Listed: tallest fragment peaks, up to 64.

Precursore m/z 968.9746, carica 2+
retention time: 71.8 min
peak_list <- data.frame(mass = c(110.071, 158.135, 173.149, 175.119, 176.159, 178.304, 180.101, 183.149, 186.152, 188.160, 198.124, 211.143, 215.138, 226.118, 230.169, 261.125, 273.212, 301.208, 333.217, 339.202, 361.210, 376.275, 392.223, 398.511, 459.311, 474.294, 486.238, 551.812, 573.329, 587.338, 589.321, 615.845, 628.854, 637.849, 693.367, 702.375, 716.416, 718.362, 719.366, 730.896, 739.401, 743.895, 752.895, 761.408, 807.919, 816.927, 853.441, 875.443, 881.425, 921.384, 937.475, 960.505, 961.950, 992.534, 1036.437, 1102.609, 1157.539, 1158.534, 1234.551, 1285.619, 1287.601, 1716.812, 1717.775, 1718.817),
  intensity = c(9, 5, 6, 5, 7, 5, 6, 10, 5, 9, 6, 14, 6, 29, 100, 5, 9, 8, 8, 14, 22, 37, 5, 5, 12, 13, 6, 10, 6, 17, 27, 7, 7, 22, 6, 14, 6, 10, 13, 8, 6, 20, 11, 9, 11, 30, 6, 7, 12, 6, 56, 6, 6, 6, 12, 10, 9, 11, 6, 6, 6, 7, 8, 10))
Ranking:
- [TMT6plex]-MLDEYFEEQM[Oxidation]K[TMT6plex] [very strong]
PTMs: a TMT 6/10/11-plex tag on the N-terminus, oxidation on M10 and a TMT 6/10/11-plex tag on K11; Elemental formula: C80[13C]8H135N15[15N]2O27S2; Monoisotopic mass: 1935.9364 Da; Error: -0.9 ppm; Matched intensity: 33%; Cleavages seen: 7 of 10; Observed mass: 1935.935 Da; Residues the ladder does not order: F6-E7, E8-M10
Interpreted peaks: 230.169 = whole tag, 333.217 = a1, 361.210 = b1, 376.275 = y1, 459.311 = y2-CH4SO, 474.294 = b2, 589.321 = b3, 716.416 = y4-CH4SO, 718.362 = b4, 881.425 = b5, 1157.539 = b7, 1158.534 = b7 M+1

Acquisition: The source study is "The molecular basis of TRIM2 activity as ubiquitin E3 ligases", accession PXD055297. Species listed for the study: Homo sapiens and Mus musculus. Conditions of this sample: method: TMT isobaric labelling, high pH reversed-phase fractionation, nanoLC-MS/MS DDA; fraction: fraction 10. The peptides result from digestion with trypsin. MS2 fragmentation method: HCD.